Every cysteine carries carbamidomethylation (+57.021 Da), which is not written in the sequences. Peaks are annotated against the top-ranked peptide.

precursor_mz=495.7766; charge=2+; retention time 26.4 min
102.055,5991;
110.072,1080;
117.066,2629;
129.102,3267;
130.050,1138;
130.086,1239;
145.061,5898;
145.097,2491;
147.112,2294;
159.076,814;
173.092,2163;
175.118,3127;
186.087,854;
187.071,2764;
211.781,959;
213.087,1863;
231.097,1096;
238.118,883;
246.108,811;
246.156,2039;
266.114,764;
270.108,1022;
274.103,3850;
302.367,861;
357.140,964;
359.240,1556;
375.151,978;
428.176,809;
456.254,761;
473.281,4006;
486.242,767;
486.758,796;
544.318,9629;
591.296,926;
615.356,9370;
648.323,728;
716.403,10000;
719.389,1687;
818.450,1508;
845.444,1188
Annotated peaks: y1 at 147.112, y5 at 591.296, y6 at 719.389, y7 at 818.450, b2 at 173.092, y1-18 at 129.102, y1-17 at 130.086, a2 at 145.097
Best match: ATVKDDLTK
Estimated confidence: 90%
Other possibilities: none
Elemental formula: C42H75N11O16
Calculated mass: 989.5393 Da
Bond coverage: 4 of 8
Order not shown by the fragments: A1-T2, D5-T8
Further peaks fit a co-eluting peptide: SGETAANIAR (2+, m/z 495.25): b2 at 145.061, y1 at 175.118, y2 at 246.156, b3 at 274.103, y3 at 359.240, b4 at 375.151, y4 at 473.281, y5 at 544.318, y6 at 615.356, y7 at 716.403, y8 at 845.444

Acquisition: The proteins underwent trypsin digestion. For these spectra the fragmentation method was HCD.